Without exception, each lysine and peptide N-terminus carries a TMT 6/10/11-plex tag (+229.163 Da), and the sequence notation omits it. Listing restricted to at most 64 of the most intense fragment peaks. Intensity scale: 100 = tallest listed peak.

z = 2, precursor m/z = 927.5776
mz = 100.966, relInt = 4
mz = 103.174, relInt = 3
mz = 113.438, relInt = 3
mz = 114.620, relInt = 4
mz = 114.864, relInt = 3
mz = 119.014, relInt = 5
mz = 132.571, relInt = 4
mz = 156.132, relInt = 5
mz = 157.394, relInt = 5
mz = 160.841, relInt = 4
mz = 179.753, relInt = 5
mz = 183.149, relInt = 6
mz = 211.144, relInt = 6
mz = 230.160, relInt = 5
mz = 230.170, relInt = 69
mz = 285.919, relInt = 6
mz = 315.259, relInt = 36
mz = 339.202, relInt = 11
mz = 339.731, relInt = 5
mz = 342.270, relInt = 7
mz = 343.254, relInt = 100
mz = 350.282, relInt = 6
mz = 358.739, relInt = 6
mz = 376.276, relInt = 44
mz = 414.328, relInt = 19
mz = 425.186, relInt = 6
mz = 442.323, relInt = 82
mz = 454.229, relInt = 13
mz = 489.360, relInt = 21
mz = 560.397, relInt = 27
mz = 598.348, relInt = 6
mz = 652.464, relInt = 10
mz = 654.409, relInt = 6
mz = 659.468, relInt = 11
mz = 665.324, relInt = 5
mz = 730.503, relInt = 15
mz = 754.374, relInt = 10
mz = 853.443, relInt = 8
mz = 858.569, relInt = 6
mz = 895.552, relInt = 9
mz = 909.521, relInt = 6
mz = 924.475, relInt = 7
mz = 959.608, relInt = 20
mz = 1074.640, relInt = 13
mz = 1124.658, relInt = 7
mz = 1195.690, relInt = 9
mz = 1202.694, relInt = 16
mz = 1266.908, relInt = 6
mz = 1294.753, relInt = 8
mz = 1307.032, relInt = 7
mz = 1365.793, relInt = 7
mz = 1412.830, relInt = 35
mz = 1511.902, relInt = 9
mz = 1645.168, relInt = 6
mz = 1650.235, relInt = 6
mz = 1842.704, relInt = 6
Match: LVPIQDTQAVAIK
Confidence: 99%
Theoretical neutral mass: 1853.1392 Da
Precursor mass error: +0.8 ppm
Matched intensity: 79%
Measured neutral mass: 1853.141 Da
Ion assignments:
- internal PI-28, 183.149
- internal PI, 211.144
- intact tag, 230.170
- a1, 315.259
- internal PIQ, 339.202
- b1, 343.254
- y1, 376.276
- a2, 414.328
- b2, 442.323
- internal PIQD, 454.229
- y2, 489.360
- y3, 560.397
- b4, 652.464
- y4, 659.468
- y5, 730.503
- y6, 858.569
- b6, 895.552
- y7, 959.608
- y8, 1074.640
- b8, 1124.658
- b9, 1195.690
- y9, 1202.694
- b10, 1294.753
- b11, 1365.793
- y11, 1412.830
- y12, 1511.902

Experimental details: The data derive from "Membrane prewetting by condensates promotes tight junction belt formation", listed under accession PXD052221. The sample was taken from Canis lupus familiaris. Recorded for this sample: strain: MDCK-II. Proteolysis: trypsin. Measurements were performed with Orbitrap Fusion Lumos as the instrument.